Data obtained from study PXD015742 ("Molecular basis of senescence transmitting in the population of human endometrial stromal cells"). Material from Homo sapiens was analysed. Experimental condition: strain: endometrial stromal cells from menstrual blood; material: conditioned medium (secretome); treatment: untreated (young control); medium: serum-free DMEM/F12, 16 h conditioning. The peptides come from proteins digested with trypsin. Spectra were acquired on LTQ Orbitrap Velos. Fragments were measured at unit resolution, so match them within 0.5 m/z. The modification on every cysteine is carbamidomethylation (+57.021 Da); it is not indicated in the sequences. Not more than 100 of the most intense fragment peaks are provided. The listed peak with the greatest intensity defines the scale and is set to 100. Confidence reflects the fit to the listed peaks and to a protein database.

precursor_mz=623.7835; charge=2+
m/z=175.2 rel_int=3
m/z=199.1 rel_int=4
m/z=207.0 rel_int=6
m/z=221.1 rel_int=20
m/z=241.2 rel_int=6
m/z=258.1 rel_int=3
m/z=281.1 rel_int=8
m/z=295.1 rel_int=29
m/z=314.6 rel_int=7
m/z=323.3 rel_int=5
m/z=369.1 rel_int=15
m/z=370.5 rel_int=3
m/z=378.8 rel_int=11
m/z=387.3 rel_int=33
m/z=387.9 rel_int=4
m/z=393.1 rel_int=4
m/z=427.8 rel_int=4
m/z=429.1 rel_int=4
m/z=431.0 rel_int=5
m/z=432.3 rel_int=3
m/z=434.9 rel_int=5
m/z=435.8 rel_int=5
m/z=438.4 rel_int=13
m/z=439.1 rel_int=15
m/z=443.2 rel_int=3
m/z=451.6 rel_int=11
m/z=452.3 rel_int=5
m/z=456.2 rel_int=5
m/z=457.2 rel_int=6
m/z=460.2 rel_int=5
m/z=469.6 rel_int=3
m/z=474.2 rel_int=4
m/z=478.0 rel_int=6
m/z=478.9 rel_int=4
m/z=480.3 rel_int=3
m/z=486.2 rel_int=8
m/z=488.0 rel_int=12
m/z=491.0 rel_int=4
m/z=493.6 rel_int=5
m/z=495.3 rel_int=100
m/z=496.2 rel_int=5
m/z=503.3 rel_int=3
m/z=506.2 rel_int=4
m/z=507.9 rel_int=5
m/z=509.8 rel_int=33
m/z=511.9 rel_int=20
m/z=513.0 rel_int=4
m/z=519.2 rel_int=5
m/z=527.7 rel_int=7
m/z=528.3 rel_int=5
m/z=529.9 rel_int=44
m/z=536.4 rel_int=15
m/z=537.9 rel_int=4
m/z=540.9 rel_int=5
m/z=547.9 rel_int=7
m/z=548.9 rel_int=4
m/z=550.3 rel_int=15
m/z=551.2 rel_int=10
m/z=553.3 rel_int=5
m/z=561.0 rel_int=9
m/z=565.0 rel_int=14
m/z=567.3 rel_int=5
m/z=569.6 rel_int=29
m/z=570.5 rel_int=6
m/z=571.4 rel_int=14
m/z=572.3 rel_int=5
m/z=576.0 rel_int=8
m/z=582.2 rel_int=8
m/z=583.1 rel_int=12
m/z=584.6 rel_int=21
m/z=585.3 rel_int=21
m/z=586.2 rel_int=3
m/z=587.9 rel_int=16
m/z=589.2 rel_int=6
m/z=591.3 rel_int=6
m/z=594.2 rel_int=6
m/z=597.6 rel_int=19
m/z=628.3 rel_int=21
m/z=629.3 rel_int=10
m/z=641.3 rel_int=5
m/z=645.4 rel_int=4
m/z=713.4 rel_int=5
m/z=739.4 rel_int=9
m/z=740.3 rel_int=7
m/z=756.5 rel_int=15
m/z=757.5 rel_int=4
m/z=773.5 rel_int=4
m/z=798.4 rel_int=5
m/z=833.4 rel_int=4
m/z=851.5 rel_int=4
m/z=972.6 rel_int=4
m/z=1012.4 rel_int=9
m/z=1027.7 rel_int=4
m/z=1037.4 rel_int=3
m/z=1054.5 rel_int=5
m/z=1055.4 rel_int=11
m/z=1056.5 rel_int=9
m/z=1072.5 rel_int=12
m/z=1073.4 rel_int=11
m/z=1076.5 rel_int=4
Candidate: QESEQGPCRR, probability 99%
Chemical formula: C47H79N19O19S
Share of listed intensity explained: 29%
Bonds covered: 5 of 9
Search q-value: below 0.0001
Protein: Insulin-like growth factor-binding protein 5 (IGFBP5, P24593)
Protein positions: 185-194
Organism: Homo sapiens
Precursor neutral mass: 1245.552 Da
Residues whose order the peaks leave open: Q1-E2, S3-E4, G6-P7, C8-R9
Peak labels: y(1) 175.2, b(2)-NH3 241.2, b(2) 258.1, y(6)^2 387.3, b(4)-H2O 456.2, b(4)-NH3 457.2, y(8)^2 495.3, y(4)-NH3 571.4, y(4)-NH3 isotope 572.3, y(5)-NH3 628.3, y(5)-NH3 isotope 629.3, b(6)-H2O 641.3, y(5) 645.4, b(7)-NH3 739.4, b(7) 756.5, b(7) isotope 757.5, y(6) 773.5, y(8)-NH3 972.6, b(9)-H2O 1054.5, b(9)-NH3 1055.4, b(9)-NH3 isotope 1056.5, b(9) 1072.5